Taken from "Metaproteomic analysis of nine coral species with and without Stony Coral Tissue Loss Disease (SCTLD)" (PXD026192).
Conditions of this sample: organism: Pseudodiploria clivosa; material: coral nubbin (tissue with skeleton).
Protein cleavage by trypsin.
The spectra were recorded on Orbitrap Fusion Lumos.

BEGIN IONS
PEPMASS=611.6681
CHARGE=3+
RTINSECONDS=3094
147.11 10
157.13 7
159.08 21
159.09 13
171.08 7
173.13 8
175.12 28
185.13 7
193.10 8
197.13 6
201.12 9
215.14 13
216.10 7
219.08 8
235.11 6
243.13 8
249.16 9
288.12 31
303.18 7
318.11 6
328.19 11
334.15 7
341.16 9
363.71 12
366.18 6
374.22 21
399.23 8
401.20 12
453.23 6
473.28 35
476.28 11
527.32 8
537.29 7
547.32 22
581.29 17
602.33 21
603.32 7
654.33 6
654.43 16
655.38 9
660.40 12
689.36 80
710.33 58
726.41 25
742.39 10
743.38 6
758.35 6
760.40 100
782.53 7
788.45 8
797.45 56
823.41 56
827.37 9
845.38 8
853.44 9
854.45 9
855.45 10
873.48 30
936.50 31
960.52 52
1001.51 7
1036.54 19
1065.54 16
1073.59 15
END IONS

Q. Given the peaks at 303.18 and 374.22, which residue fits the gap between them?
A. The separation is 71.04, consistent with alanine (A) at residue mass 71.04.

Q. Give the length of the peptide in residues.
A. Number of residues: 17.

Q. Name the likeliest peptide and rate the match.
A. KADVIQAAYLASEVAQR [confident]

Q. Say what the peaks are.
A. y7 (760.40), y6 (689.36), b8 (797.45), b9 (960.52), y4 (473.28), y8 (873.48), y1 (175.12), b7 (726.41), y3 (374.22), y5 (602.33), y9 (1036.54), b7²⁺ (363.71), b6²⁺ (328.19), y7-H2O (742.39), b6 (655.38), b8²⁺ (399.23), b5 (527.32), int. LA-CO (157.13), y2 (303.18), int. LA (185.13), int. AY (235.11), y7-NH3 (743.38)
Looks chimeric with: SAELIEQFMR (2+, m/z 612.31): b2 (159.08), b3 (288.12), b4 (401.20), y3 (453.23), y4 (581.29), y5 (710.33), y6 (823.41), y7 (936.50), y8 (1065.54)